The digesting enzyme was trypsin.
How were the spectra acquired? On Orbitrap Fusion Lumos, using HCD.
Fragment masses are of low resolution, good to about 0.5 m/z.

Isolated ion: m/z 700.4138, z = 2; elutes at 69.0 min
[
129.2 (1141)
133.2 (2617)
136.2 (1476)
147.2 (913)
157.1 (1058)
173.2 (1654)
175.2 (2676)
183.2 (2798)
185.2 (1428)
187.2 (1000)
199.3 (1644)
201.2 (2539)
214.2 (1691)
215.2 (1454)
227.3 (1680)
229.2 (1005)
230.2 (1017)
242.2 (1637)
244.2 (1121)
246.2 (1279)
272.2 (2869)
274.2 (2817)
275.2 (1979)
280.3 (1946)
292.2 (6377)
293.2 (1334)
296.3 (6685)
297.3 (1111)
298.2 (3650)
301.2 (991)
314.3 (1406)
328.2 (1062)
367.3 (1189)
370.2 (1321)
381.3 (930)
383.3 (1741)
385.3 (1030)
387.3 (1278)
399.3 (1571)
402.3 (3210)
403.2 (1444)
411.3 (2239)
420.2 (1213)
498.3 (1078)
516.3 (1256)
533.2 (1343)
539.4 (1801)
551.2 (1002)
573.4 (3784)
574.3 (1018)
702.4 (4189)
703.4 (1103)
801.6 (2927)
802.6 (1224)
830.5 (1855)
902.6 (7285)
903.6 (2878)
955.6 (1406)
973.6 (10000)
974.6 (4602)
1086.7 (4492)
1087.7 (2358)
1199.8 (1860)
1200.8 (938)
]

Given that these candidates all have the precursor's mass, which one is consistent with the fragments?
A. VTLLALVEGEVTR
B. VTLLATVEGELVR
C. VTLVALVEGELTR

Choose B, VTLLATVEGELVR.

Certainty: confident
Explained peaks:
  175.2 y1
  274.2 y2
  387.3 y3
  516.3 y4
  573.4 y5
  702.4 y6
  801.6 y7
  902.6 y8
  973.6 y9
  1086.7 y10
  1199.8 y11
  201.2 b2
  314.3 b3
  498.3 b5
  157.1 y1-H2O
  955.6 y9-H2O
  183.2 b2-H2O
  296.3 b3-H2O
  173.2 a2
  399.3 a4
  574.3 y5 isotope
  703.4 y6 isotope
  802.6 y7 isotope
  903.6 y8 isotope
  974.6 y9 isotope
  1087.7 y10 isotope
  1200.8 y11 isotope